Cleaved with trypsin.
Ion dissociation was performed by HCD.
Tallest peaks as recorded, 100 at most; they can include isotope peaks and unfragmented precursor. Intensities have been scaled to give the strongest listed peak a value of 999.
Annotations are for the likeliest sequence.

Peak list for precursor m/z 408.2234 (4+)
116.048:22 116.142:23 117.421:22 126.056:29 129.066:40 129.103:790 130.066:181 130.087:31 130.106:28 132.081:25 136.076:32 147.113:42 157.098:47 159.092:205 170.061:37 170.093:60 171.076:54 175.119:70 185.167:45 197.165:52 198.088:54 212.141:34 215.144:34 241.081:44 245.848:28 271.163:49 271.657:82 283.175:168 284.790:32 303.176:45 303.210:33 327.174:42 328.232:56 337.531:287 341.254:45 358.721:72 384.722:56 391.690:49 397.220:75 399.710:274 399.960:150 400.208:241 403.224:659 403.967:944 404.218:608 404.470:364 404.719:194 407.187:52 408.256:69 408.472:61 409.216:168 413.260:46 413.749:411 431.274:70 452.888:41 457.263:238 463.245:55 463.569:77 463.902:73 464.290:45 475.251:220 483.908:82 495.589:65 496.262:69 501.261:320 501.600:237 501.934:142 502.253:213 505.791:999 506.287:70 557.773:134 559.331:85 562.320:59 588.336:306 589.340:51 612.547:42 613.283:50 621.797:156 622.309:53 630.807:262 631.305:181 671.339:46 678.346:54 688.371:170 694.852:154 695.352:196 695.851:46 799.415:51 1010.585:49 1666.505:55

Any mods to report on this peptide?
No, none to report.

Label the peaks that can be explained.
129.103 (y_1-H2O) | 130.087 (y_1-NH3) | 130.106 (y_1-H2O iso1) | 147.113 (y_1) | 159.092 (Imm-W) | 271.657 (y_4-NH3++) | 303.210 (y_2) | 403.967 (prec-NH3++++) | 404.218 (prec-NH3++++ iso1) | 404.470 (prec-NH3++++ iso2) | 404.719 (prec-NH3++++ iso3) | 413.260 (y_3-H2O) | 431.274 (y_3) | 463.245 (b_7-NH3++) | 463.569 (y_10+++) | 463.902 (y_10+++ iso1) | 501.261 (y_11+++) | 501.600 (y_11+++ iso1) | 501.934 (y_11+++ iso2) | 502.253 (y_7++) | 557.773 (y_8-NH3++) | 559.331 (y_4) | 621.797 (y_9-H2O++) | 630.807 (y_9++) | 631.305 (y_9++ iso1) | 671.339 (y_5-NH3) | 688.371 (y_5) | 694.852 (y_10++) | 695.352 (y_10++ iso1) | 695.851 (y_10++ iso2) | 799.415 (y_6-H2O)

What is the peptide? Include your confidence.
* KLKEQWEEQQRK - 0.99